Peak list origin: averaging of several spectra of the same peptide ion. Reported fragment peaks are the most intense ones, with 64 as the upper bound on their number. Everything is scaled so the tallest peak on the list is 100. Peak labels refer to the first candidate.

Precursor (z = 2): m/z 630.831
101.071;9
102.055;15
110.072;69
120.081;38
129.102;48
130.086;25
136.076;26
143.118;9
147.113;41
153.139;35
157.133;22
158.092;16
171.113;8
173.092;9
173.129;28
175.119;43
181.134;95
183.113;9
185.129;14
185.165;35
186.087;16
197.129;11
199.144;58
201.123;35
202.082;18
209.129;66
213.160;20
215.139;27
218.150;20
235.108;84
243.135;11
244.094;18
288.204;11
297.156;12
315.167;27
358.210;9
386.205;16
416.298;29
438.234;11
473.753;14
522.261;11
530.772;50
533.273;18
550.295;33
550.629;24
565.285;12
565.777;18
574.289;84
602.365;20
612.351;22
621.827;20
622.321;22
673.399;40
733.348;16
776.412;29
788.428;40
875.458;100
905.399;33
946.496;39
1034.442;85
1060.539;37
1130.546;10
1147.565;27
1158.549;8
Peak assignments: {"y1-NH3": 158.092, "a2": 173.129, "y1": 175.119, "b2-H2O": 183.113, "internal-NA": 186.087, "b2": 201.123, "internal-SN": 202.082, "y2": 288.204, "b3-H2O": 297.156, "b3": 315.167, "a4": 358.210, "b4": 386.205, "y3": 416.298, "y8²⁺": 438.234, "y9²⁺": 473.753, "y10-NH3²⁺": 522.261, "y10²⁺": 530.772, "y11-H2O²⁺": 565.285, "y11-NH3²⁺": 565.777, "y11²⁺": 574.289, "y5": 602.365, "parent-H2O²⁺": 621.827, "parent-NH3²⁺": 622.321, "y6": 673.399, "y7": 788.428, "y8": 875.458, "y9": 946.496, "y10": 1060.539, "y11-NH3": 1130.546, "y11": 1147.565}
Best match: ISNASDAADKLR
Confidence: 99%
Lower-ranked matches: none close
Mods: none; Molecular formula: C51H89N17O20; Theoretical neutral mass: 1259.6470 Da; Share of listed intensity explained: 43%; Cleavages seen: 10 of 11; From protein: Chaperone protein HtpG (htpG, P0A6Z3); Protein positions: 36-47; Order taken from the database: A8-D9

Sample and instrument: The sample comes from Escherichia coli. Fragmented using HCD.